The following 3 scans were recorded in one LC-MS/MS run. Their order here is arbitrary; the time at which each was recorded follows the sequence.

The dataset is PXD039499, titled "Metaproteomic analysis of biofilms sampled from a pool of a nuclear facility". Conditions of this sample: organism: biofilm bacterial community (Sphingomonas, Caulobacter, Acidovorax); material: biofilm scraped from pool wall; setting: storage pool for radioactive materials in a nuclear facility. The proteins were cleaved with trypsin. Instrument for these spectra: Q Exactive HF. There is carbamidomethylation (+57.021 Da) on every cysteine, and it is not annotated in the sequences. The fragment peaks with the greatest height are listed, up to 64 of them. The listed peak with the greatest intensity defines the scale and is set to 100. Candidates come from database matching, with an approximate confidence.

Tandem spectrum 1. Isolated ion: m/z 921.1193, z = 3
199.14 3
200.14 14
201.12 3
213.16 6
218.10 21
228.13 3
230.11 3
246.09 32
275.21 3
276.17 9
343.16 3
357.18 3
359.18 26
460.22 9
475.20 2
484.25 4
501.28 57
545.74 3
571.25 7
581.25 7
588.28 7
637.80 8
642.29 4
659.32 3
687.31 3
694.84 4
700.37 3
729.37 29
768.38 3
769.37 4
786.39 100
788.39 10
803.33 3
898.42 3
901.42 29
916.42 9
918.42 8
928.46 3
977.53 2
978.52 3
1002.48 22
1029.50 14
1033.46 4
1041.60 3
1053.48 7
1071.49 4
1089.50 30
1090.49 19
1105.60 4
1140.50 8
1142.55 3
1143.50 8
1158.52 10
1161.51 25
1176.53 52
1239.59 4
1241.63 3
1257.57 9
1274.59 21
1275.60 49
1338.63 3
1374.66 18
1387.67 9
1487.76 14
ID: NMITGAAQMDGAILVVSSTDGPMPQTR
Confidence in the match: almost certain
Labelled peaks: 276.17 y2, 501.28 y4, 729.37 y6, 786.39 y7, 901.42 y8, 1002.48 y9, 1089.50 y10, 1176.53 y11, 1275.60 y12, 1374.66 y13, 1487.76 y14, 246.09 b2, 359.18 b3, 460.22 b4, 588.28 b6, 659.32 b7, 918.42 b9, 1033.46 b10, 1161.51 b12, 1274.59 b13, 1387.67 b14, 484.25 y4-17, 768.38 y7-18, 1071.49 y10-18, 1158.52 y11-18, 1142.55 y23-18(2+), 571.25 b6-17, 642.29 b7-17, 769.37 b8-18, 1143.50 b12-18, 1257.57 b13-17, 218.10 a2, 199.14 VV internal, 213.16 LV internal, 230.11 QT internal, 357.18 DGAI internal
RT: 57.9 min

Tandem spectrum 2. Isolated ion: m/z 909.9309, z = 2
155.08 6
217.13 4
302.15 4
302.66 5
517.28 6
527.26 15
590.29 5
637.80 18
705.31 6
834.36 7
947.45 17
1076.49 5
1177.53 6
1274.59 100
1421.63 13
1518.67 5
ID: VGSGPFPTELEDETGQR
Confidence in the match: almost certain
Labelled peaks: 590.29 y5, 705.31 y6, 834.36 y7, 947.45 y8, 1076.49 y9, 1177.53 y10, 1274.59 y11, 637.80 y11(2+), 1421.63 y12, 527.26 b6-18, 155.08 GP internal
RT: 45.1 min

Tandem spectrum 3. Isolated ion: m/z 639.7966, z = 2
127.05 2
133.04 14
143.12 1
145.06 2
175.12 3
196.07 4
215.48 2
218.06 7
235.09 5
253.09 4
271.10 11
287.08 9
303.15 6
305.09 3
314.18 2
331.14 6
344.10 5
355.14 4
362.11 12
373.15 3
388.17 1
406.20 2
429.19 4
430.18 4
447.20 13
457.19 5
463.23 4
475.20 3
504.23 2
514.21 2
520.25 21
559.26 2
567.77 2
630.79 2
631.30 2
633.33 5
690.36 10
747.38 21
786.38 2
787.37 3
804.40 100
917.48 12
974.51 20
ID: GSCGIGGGIGGGSSR
Confidence in the match: almost certain
Labelled peaks: 175.12 y1, 406.20 y4, 463.23 y5, 520.25 y6, 633.33 y7, 690.36 y8, 747.38 y9, 804.40 y10, 917.48 y11, 974.51 y12, 567.77 y13(2+), 145.06 b2, 305.09 b3, 362.11 b4, 475.20 b5, 786.38 y10-18, 787.37 y10-17, 559.26 y13-17(2+), 127.05 b2-18, 287.08 b3-18, 344.10 b4-18, 457.19 b5-18, 514.21 b6-18, 447.20 a5, 630.79 precursor-18(2+), 218.06 CG internal, 331.14 CGI internal, 388.17 CGIG internal, 133.04 C(cam) immonium
RT: 20.7 min